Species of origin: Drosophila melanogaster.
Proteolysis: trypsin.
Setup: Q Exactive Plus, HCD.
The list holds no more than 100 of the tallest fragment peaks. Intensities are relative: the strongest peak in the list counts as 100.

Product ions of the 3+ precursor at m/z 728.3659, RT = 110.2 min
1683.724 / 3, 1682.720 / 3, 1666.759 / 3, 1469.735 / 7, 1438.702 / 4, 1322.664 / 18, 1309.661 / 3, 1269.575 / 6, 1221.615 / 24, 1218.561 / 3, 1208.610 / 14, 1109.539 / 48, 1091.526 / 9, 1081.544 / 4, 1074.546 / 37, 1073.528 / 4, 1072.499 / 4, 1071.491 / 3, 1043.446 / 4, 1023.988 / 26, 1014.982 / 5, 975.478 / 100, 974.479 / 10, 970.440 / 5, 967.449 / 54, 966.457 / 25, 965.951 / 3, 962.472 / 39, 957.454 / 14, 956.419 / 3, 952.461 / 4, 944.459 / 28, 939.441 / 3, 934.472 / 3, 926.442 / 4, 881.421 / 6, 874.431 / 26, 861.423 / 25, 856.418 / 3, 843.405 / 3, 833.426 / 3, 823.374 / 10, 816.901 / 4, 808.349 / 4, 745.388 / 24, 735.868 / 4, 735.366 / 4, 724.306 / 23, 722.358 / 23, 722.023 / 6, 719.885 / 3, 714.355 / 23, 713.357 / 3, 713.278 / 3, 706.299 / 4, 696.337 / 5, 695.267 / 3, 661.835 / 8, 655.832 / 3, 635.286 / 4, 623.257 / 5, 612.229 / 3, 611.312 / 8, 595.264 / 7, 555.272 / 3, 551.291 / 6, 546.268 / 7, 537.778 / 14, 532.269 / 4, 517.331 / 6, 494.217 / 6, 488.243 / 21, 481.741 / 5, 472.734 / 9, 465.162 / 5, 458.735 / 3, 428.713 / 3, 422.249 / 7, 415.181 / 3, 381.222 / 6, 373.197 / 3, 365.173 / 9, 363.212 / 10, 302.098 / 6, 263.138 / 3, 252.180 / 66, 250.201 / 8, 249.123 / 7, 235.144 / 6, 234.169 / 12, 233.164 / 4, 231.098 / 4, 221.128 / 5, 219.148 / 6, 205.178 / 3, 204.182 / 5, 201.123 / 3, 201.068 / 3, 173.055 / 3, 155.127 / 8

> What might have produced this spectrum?
K[Label:13C(6)15N(2)]IGDEYFTFVTEC[Nethylmaleimide]K[Label:13C(6)15N(2)]EPK[Label:13C(6)15N(2)]
Estimated probability: 99%
Other candidates: none

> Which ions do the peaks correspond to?
y7 = 975.48, y2 = 252.18, y15(2+) = 967.45, b9 = 1109.54, b8 = 962.47, y8 = 1074.55, b8-H2O = 944.46, y6 = 874.43, y16(2+) = 1023.99, b15(2+) = 966.46, b7 = 861.42, y5 = 745.39, y9 = 1221.62, b6 = 714.36, prec-H2O(3+) = 722.36, y7(2+) = 488.24, y10 = 1322.66, y8(2+) = 537.78, b10 = 1208.61, y2-H2O = 234.17, y3-H2O = 363.21, b9-H2O = 1091.53, internal C[Nethylmaleimide]K[Label:13C(6)15N(2)] = 365.17, b8-H2O(2+) = 472.73, y10(2+) = 661.84, y1 = 155.13, y9(2+) = 611.31, b2 = 250.20, y11 = 1469.74, b9-H2O(2+) = 546.27, b4 = 422.25, internal FT = 249.12, internal TEC[Nethylmaleimide]K[Label:13C(6)15N(2)] = 595.26, y13(2+) = 881.42, y3 = 381.22, y4 = 517.33, internal EC[Nethylmaleimide]K[Label:13C(6)15N(2)] = 494.22, b5 = 551.29, internal GDE = 302.10, internal GDEY = 465.16, internal FT-CO = 221.13, b8(2+) = 481.74, b16(2+) = 1014.98, internal EC[Nethylmaleimide]K[Label:13C(6)15N(2)]E = 623.26, y11(2+) isotope = 735.87, internal TE = 231.10, b12 = 1438.70, y12(2+) = 816.90, a9 = 1081.54, y11(2+) = 735.37, y6-H2O(2+) = 428.71, internal IGDE = 415.18, y5(2+) = 373.20, b13 = 1666.76, y6-H2O = 856.42, internal GD = 173.06, internal VT = 201.12, b9(2+) = 555.27, b7-H2O = 843.41, b11 = 1309.66, a8 = 934.47, a7 = 833.43

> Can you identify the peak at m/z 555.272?
The signal at m/z 555.272 corresponds to b9(2+), namely the first 9 residues (KIGDEYFTF), charge 2+.

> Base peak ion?
Peak at m/z 975.478, assigned y7: the last 7 residues (TECKEPK), charge 1+.

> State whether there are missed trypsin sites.
The peptide contains none.